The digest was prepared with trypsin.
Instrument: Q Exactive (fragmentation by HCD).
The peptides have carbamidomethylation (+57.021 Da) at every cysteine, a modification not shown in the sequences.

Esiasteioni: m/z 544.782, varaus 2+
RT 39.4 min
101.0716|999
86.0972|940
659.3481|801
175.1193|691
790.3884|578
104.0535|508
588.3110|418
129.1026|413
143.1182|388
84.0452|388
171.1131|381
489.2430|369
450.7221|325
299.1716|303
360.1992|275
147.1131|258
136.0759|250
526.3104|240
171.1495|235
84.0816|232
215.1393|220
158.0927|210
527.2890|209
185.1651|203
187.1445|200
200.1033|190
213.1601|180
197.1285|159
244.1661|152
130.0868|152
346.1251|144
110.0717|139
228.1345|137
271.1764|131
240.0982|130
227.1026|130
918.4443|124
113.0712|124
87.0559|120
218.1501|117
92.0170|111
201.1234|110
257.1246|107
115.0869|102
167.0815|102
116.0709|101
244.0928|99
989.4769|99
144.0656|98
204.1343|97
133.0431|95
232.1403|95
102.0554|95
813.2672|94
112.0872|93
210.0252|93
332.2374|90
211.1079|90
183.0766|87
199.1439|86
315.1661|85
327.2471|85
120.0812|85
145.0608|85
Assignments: {"y1 +R": 175.12, "y2 +G": 232.14, "y3 +Q": 360.20, "y4 +E": 489.24, "y5 +V": 588.31, "y6 +A": 659.35, "y7 +M": 790.39, "y8 +Q": 918.44, "y9 +A": 989.48, "b2 +VA": 171.11, "b3 +Q": 299.17, "y1-NH3": 158.09, "y8-H2O^2": 450.72, "a2": 143.12, "a3": 271.18, "imm(E-H2O)": 84.05, "imm(Q)": 101.07, "imm(E)": 102.06, "imm(M)": 104.05, "imm(R-NH3)": 112.09}
Sequence: VAQMAVEQGR, probability 0.99
Formula: C44H77N15O15S
Backbone bonds with an ion: 9 of 9
Precursor neutral mass: 1087.549 Da
Order taken from the database: none